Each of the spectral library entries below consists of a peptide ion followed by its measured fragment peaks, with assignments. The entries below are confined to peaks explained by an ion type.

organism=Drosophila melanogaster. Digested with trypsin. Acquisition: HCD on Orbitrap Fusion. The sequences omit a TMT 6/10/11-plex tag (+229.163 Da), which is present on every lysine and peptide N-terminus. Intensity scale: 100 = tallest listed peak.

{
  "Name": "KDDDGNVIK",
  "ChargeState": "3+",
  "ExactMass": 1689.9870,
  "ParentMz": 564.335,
  "peaks": [[230.170, 67.6, "intact tag"], [351.731, 20.8, "b2^2"], [376.276, 100.0, "y1"], [409.244, 29.8, "b3^2"], [466.758, 39.0, "b4^2"], [489.360, 33.3, "y2"], [495.268, 6.0, "b5^2"], [552.290, 43.2, "b6^2"], [552.792, 44.6, "y8^2"], [558.665, 8.4, "precursor-NH3^3"], [588.428, 11.5, "y3"], [601.824, 17.3, "b7^2"], [602.326, 21.1, "b7^2+i"], [759.493, 22.6, "y5"], [874.520, 8.9, "y6"], [875.523, 9.0, "y6+i"], [1103.574, 9.0, "b6"], [1104.576, 10.7, "y8"]]
}
Reliability: 99%

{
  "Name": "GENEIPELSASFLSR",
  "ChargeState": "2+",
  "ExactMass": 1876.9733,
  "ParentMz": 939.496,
  "peaks": [[120.081, 5.5, "Imm-F"], [158.092, 3.5, "y1-NH3"], [175.119, 17.4, "y1"], [199.108, 2.3, "PE-CO internal"], [227.103, 12.8, "PE internal"], [230.170, 30.2, "intact tag"], [245.124, 6.4, "y2-NH3"], [259.196, 3.1, "a1"], [262.151, 4.3, "y2"], [287.191, 9.2, "b1"], [340.186, 9.5, "EIP internal"], [358.208, 3.5, "y3-NH3"], [375.235, 3.7, "y3"], [388.239, 11.9, "a2"], [416.234, 17.1, "b2"], [427.218, 4.0, "PELS internal"], [498.255, 2.3, "PELSA internal"], [502.282, 5.0, "a3"], [522.304, 3.6, "y4"], [530.277, 19.4, "b3"], [585.287, 3.0, "PELSAS internal"], [609.335, 4.7, "y5"], [631.325, 42.3, "a4"], [659.319, 100.0, "b4"], [680.373, 4.5, "y6"], [744.409, 23.6, "a5"], [755.375, 2.3, "b5-NH3"], [767.404, 7.8, "y7"], [772.404, 75.0, "b5"], [880.489, 21.4, "y8"], [930.489, 11.8, "precursor-H2O^2"], [970.505, 3.2, "a7"], [998.499, 19.1, "b7"], [1009.530, 4.4, "y9"], [1088.573, 6.7, "y10-H2O"], [1089.561, 6.0, "y10-NH3"], [1106.583, 80.9, "y10"], [1111.583, 6.2, "b8"], [1198.614, 3.5, "b9"], [1219.667, 16.2, "y11"], [1269.650, 2.9, "b10"], [1338.673, 3.6, "b11-H2O"], [1348.709, 5.2, "y12"], [1356.684, 2.9, "b11"], [1445.726, 2.5, "y13-NH3"], [1462.753, 8.8, "y13"], [1591.796, 2.5, "y14"]]
}
Reliability: 99%

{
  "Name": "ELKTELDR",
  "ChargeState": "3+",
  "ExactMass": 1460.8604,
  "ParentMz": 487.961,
  "peaks": [[158.093, 10.4, "y1-NH3"], [175.119, 100.0, "y1"], [230.170, 39.9, "intact tag"], [273.119, 9.3, "y2-NH3"], [290.146, 3.5, "y2"], [331.218, 8.7, "a1"], [359.213, 18.4, "b1"], [386.203, 3.4, "y3-NH3"], [403.230, 16.3, "y3"], [415.281, 13.9, "b3^2"], [456.799, 5.3, "b4-H2O^2"], [465.805, 12.6, "b4^2"], [472.297, 6.7, "b2"], [481.958, 6.4, "precursor-H2O^3"], [495.793, 5.5, "y6^2"], [530.326, 56.1, "b5^2"], [532.273, 3.7, "y4"], [552.335, 16.4, "y7^2"], [586.869, 14.2, "b6^2"], [633.321, 8.6, "y5"], [644.385, 61.2, "b7^2"]]
}
Reliability: 99%

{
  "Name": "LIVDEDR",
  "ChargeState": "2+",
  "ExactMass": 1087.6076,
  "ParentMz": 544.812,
  "peaks": [[158.092, 17.5, "y1-NH3"], [175.119, 100.0, "y1"], [215.103, 3.6, "VD internal"], [230.170, 76.4, "intact tag"], [245.077, 6.0, "DE internal"], [273.119, 13.0, "y2-NH3"], [290.146, 51.2, "y2"], [315.259, 22.1, "a1"], [343.254, 44.7, "b1"], [401.178, 6.1, "y3-H2O"], [402.162, 3.5, "y3-NH3"], [419.188, 61.6, "y3"], [428.343, 5.7, "a2"], [456.338, 46.4, "b2"], [517.188, 5.8, "y4-NH3"], [534.215, 7.1, "y4"], [555.406, 21.8, "b3"], [633.284, 11.7, "y5"], [670.434, 77.0, "b4"], [746.368, 24.8, "y6"], [771.481, 7.7, "a5"], [799.476, 19.7, "b5"], [914.504, 22.2, "b6"]]
}
Reliability: 99%